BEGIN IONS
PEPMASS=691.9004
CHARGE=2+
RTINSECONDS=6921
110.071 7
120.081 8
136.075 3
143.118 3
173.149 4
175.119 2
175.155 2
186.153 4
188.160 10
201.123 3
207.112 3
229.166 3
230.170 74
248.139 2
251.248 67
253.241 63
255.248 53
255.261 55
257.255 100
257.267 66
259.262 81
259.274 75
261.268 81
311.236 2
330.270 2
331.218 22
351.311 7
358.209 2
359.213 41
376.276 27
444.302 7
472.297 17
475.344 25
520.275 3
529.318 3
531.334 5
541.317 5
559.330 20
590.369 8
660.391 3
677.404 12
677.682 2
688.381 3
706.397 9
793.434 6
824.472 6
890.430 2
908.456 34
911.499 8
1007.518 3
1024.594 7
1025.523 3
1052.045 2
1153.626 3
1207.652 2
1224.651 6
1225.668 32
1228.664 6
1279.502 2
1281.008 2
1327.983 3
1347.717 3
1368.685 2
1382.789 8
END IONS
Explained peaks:
  230.17 tag ion
  359.21 b1
  908.46 b6
  376.28 y1
  475.34 y2
  331.22 a1
  559.33 b3
  472.30 b2
  677.40 y4
  706.40 b4
  590.37 y3
  1382.79 prec
  120.08 imm(F)
  911.50 y6
  444.30 a2
  1024.59 y7
  824.47 y5
  793.43 b5
  531.33 a3
  541.32 b3-H2O
  1007.52 b7
  688.38 b4-H2O
Best match: (+229.16)-ELSFSDVK(+229.16) - 99%
Modified residues: a TMT 6/10/11-plex tag on the N-terminus and a TMT 6/10/11-plex tag on K8 | Formula: C57[13C]8H105N11[15N]2O19 | Theoretical neutral mass: 1381.7859 Da | Error: +0.3 ppm | Protein: Metalloendopeptidase (MGAL_10B042933, A0A8B6GRQ7) | Protein positions: 301-308 | Organism: Mytilus galloprovincialis | Precursor neutral mass: 1381.786 Da | Residues the ladder does not order: none

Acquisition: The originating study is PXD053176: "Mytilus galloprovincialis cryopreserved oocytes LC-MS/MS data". Sample: Mytilus galloprovincialis. The sample: material: oocytes; multiplexed conditions: seawater control, DMSO 1.5 M, ethylene glycol 1.5 M, each cryoprotectant with flash freezing or monitored slow freezing; fraction: 4. Protease for the digest: trypsin. The peptides were measured on LTQ Orbitrap Elite.